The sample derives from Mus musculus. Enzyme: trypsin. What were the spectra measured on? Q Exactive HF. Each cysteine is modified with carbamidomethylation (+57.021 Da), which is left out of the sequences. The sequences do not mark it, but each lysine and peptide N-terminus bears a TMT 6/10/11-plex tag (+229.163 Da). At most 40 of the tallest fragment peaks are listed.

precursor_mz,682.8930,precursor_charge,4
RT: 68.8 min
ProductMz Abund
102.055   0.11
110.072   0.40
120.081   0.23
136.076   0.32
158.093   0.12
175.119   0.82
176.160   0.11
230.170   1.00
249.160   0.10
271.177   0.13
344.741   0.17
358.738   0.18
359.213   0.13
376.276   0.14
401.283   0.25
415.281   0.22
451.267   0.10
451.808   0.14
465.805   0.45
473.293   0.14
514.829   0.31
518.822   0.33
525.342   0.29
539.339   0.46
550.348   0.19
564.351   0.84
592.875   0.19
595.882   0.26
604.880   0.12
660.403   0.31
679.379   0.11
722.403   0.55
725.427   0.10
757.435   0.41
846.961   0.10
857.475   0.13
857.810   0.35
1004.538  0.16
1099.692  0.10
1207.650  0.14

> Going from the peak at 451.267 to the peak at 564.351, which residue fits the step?
Between the peaks lies a gap of 113.084, matching leucine or isoleucine (L/I), for which the residue mass is 113.084.

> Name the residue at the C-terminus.
Arginine [R].

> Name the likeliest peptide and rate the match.
EKLTFLEEEDKDLYIR
Confidence: confident

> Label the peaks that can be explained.
230.17: cleaved tag
564.35: y4
175.12: y1
722.40: b12+++
539.34: b5++
465.81: b4++
518.82: y6++
136.08: imm(Y)
660.40: b7++
595.88: b6++
120.08: imm(F)
415.28: b3++
358.74: b2++
473.29: DK internal
359.21: b1
271.18: y2-NH3
158.09: y1-NH3
102.06: imm(E)
679.38: y5
846.96: b10++
451.27: y3

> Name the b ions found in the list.
b1, b2, b3, b4, b5, b6, b7, b10 and b12.

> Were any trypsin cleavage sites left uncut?
Yes; the enzyme missed 2, after K2 and K11.

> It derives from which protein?
Dipeptidyl peptidase 3 (Dpp3, Q99KK7), residues 422 to 437 (other genes whose proteins hold it: 1).